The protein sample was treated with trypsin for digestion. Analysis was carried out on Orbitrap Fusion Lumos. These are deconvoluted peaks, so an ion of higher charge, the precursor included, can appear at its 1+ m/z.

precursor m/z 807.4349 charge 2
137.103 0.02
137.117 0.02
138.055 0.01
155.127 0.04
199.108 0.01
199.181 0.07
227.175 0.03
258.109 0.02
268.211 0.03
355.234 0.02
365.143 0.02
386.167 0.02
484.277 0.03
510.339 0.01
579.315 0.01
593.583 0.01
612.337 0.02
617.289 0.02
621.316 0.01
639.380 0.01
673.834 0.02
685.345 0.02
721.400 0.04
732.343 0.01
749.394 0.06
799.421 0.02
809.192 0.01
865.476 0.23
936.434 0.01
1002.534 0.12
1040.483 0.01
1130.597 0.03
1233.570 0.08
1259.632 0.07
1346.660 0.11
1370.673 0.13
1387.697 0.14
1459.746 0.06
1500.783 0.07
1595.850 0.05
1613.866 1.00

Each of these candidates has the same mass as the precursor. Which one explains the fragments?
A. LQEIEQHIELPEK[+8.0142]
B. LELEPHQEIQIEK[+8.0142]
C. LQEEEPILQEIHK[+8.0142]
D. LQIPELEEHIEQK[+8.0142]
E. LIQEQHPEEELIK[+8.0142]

Option E: LIQEQHPEEELIK[+8.0142]. In terms of matched b and y ions, the counts are 5 for A, 3 for B, 3 for C, 5 for D and 20 for E.

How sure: 99%
Interpreted peaks: precursor 1613.866; y7 865.476; y11 1387.697; y11-NH3 1370.673; y8 1002.534; b11 1346.660; b10 1233.570; a2 199.181; y10 1259.632; y12 1500.783; b6 749.394; b12 1459.746; y1 155.127; a6 721.400; y2 268.211; y9 1130.597; b4 484.277; b2 227.175; y1-H2O 137.117; y11-H2O++ 685.345; b10++ 617.289; b3 355.234; internal-QE 258.109; internal-QEQ 386.167; b5 612.337; b11++ 673.834; y5 639.380; y10-H2O++ 621.316; y4 510.339